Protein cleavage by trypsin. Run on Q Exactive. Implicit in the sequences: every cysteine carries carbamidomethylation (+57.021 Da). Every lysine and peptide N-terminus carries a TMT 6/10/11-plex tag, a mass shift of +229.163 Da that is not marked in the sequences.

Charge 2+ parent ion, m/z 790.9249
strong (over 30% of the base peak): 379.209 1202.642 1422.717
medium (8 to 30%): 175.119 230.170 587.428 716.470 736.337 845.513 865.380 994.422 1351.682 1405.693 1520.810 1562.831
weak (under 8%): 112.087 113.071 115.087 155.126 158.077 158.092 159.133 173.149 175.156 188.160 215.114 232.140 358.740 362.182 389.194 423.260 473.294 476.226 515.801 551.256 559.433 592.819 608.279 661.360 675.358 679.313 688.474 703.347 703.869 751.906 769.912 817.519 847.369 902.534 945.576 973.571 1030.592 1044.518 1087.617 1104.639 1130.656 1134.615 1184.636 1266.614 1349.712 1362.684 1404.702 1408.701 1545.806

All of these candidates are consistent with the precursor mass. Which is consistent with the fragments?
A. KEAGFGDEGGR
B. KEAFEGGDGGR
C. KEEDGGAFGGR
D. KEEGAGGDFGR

Option: D; peptide: KEEGAGGDFGR. Counting the matched b and y ions gives 9 for A, 9 for B, 11 for C and 21 for D.

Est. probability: 99%
Ions assigned: 112.087 is Imm-R-NH3, 158.092 is y1-NH3, 175.119 is y1, 215.114 is y2-NH3, 230.170 is intact tag, 232.140 is y2, 362.182 is y3-NH3, 379.209 is y3, 476.226 is y4-H2O, 515.801 is b6^2+, 551.256 is y5, 559.433 is a1, 587.428 is b1, 592.819 is b8-H2O^2+, 608.279 is y6, 675.358 is b9^2+, 679.313 is y7, 688.474 is a2, 703.869 is b10^2+, 716.470 is b2, 736.337 is y8, 817.519 is a3, 845.513 is b3, 847.369 is y9-H2O, 865.380 is y9, 902.534 is b4, 945.576 is a5, 973.571 is b5, 994.422 is y10, 1030.592 is b6, 1087.617 is b7, 1184.636 is b8-H2O, 1202.642 is b8, 1349.712 is b9